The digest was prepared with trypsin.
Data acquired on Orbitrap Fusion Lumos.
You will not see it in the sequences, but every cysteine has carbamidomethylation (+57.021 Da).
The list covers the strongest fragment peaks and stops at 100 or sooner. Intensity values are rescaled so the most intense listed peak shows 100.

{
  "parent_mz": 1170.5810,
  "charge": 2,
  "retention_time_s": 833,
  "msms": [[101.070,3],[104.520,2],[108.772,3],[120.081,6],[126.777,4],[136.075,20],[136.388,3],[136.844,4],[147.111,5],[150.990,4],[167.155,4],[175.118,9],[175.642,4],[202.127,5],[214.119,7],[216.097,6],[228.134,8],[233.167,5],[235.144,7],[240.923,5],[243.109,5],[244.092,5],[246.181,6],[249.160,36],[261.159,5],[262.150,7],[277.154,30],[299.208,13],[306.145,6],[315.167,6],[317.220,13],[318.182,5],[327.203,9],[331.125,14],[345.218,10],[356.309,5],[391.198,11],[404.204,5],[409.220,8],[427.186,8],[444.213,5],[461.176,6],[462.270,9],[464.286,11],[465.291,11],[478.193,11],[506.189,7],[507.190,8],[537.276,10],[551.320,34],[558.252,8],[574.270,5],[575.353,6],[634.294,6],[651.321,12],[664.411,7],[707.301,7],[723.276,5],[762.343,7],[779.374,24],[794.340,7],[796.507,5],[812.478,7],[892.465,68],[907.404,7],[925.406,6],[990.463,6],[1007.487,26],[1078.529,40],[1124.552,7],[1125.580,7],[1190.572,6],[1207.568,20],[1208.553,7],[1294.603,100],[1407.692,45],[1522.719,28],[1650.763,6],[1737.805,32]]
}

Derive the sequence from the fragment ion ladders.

The precursor, m/z 1170.5810 with charge state 2+, has neutral mass 2339.147 Da.

y ladder (C-terminus first), start = water + proton (19.018):
y1 175.118: +156.100 = R
y2 262.150: +87.032 = S
y3 409.220: +147.070 = F
y4 537.276: +128.056 = Q
y5 651.321: +114.045 = N
y6 779.374: +128.053 = Q
y7 892.465: +113.091 = L/I
y8 1007.487: +115.022 = D
y9 1078.529: +71.042 = A
y10 1207.568: +129.039 = E
y11 1294.603: +87.035 = S
y12 1407.692: +113.089 = L/I
y13 1522.719: +115.027 = D
y14 1650.763: +128.044 = Q
y15 1737.805: +87.042 = S
Subtract the last y ion from the whole peptide (MH+): 602.35 = a gap, left open

Sequence with mass gaps: [602.35]SQDLSEADLQNQFSR. Read L as L or I.

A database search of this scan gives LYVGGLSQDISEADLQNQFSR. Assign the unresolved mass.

LYVGGL weighs 602.343, for the gap of 602.35.
Whole peptide: calculated 2339.139 Da, measured 2339.147.

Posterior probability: 99%
Peak assignments: immonium Q = 101.070; immonium F = 120.081; immonium Y = 136.075; y1 = 175.118; int VGG = 214.119; int SQ = 216.097; int GGL = 228.134; int QN = 243.109; int QD = 244.092; a2 = 249.160; y2 = 262.150; b2 = 277.154; int GGLS = 315.167; int VGGL = 327.203; int SQD = 331.125; y3 = 409.220; y4 = 537.276; y5-NH3 = 634.294; y5 = 651.321; y6-NH3 = 762.343; y6 = 779.374; y7 = 892.465; y8-NH3 = 990.463; y8 = 1007.487; y9 = 1078.529; y10 = 1207.568; y11 = 1294.603; y12 = 1407.692; y13 = 1522.719; y14 = 1650.763; y15 = 1737.805